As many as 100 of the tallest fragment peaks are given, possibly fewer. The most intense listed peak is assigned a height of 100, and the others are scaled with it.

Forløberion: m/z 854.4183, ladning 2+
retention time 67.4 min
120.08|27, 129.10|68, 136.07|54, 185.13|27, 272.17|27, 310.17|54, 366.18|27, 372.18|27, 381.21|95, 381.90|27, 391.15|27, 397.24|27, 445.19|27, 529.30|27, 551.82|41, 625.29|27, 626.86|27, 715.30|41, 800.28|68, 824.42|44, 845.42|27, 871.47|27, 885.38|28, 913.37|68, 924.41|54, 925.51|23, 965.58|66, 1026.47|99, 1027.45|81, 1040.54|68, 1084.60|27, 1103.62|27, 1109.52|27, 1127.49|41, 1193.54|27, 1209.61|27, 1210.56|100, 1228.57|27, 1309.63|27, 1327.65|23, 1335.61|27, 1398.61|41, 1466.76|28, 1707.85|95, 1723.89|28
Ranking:
* C[Pyro-carbamidomethyl]VFSEHGLLTTVAYK (tentative, 60%)
Observed mass: 1706.822 Da
Fragment annotation: 120.08 is F immonium; 129.10 is y(1)-H2O; 136.07 is Y immonium; 310.17 is y(2); 381.21 is y(3); 551.82 is y(10)(2+); 845.42 is precursor-H2O(2+); 913.37 is b(8); 965.58 is y(9); 1026.47 is b(9); 1084.60 is y(10)-H2O; 1109.52 is b(10)-H2O; 1210.56 is b(11)-H2O; 1228.57 is b(11); 1309.63 is b(12)-H2O; 1327.65 is b(12); 1707.85 is precursor

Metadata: Species listed for the study: Pan troglodytes and Pongo pygmaeus. Sample conditions: material: sperm cells. Proteolysis was carried out with trypsin. Instrument for these spectra: Orbitrap Fusion.